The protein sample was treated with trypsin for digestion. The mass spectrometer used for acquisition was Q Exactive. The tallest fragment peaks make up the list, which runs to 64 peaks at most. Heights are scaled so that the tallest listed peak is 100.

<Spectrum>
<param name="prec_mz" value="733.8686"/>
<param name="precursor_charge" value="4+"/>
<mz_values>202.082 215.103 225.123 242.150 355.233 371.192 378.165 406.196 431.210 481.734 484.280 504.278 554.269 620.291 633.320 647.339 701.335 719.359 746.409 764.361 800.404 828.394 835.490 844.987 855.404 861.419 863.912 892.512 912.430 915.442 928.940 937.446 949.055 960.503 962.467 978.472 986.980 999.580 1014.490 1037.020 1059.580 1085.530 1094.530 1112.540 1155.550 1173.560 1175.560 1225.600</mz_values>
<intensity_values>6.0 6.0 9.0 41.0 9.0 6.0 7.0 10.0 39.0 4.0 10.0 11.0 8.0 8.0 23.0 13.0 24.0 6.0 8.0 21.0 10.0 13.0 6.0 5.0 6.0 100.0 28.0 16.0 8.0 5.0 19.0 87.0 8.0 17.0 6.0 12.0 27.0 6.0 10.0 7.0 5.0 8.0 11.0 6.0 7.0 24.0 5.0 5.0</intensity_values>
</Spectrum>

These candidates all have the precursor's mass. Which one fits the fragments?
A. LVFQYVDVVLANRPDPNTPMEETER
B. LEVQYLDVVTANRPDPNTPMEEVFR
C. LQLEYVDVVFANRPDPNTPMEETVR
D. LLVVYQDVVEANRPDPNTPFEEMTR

Candidate C, LQLEYVDVVFANRPDPNTPMEETVR.

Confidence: 99%
Identified fragments: [(215.103, "VD internal"), (225.123, "b(2)-17"), (242.150, "b(2)"), (355.233, "b(3)"), (371.192, "QLE internal"), (378.165, "YVD internal"), (406.196, "LEY internal"), (431.210, "y(7)(2+)"), (481.734, "y(8)(2+)"), (484.280, "b(4)"), (504.278, "y(4)"), (633.320, "y(5)"), (647.339, "b(5)"), (746.409, "b(6)"), (764.361, "y(6)"), (828.394, "y(14)(2+)"), (855.404, "y(15)-17(2+)"), (863.912, "y(15)(2+)"), (928.940, "y(16)-17(2+)"), (937.446, "y(16)(2+)"), (960.503, "b(8)"), (962.467, "y(8)"), (978.472, "y(17)-17(2+)"), (986.980, "y(17)(2+)"), (1059.580, "b(9)"), (1155.550, "y(10)-18"), (1173.560, "y(10)")]